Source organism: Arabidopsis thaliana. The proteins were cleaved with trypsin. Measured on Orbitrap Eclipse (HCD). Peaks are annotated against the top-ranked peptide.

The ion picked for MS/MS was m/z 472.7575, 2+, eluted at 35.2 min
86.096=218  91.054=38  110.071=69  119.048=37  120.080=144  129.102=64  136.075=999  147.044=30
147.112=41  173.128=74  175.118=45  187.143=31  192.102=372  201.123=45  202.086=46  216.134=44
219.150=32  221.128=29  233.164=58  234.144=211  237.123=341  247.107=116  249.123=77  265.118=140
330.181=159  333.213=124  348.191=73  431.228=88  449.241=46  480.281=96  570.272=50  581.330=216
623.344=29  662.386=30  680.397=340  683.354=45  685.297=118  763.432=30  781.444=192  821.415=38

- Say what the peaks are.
  y1 (147.112) | y2 (234.144) | y3 (333.213) | y4 (480.281) | y5 (581.330) | y6 (680.397) | y7 (781.444) | b2 (265.118) | y1-H2O (129.102) | y2-H2O (216.134) | y6-H2O (662.386) | y7-H2O (763.432) | b2-H2O (247.107) | a2 (237.123) | internal TV-CO (173.128) | internal TV (201.123) | internal TF-CO (221.128) | internal TF (249.123) | internal VTF-H2O (330.181) | internal VTF (348.191) | internal TVTF (449.241) | immonium F (120.080) | immonium Y (136.075)

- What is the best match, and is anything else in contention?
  {"YTVTFVSK": 0.99}